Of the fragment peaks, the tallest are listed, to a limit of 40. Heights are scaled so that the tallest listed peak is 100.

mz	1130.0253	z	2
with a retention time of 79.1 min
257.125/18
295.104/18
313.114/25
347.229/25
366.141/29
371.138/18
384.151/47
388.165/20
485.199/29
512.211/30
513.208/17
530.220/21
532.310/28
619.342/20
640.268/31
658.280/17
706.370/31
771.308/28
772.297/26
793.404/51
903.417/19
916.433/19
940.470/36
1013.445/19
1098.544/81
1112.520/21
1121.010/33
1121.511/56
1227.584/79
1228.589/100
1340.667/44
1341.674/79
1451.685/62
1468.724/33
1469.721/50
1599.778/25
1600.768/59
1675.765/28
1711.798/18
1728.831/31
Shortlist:
* [Acetyl]-AANEGVSHSTQESESNMLGLR (low, 60%)
* other (low, 40%)
Ion assignments: y13 (1451.685), y15 +SH (1675.765), y17²⁺ +GV (916.433), b5 (485.199), prec-H2O²⁺ (1121.010), prec-NH3²⁺ (1121.511)

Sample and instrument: Biological source: Nematostella vectensis. Eggs dejellied with cysteine; lysis in 8 M urea/ammonium bicarbonate, DTT/iodoacetamide, trypsin digestion, C18 StageTip desalting; nanoUHPLC 180-min gradient on 50 cm PepMap C18, Q Exactive Plus, data-dependent top-15 HCD. The digestion used trypsin. Method used for fragmentation: HCD.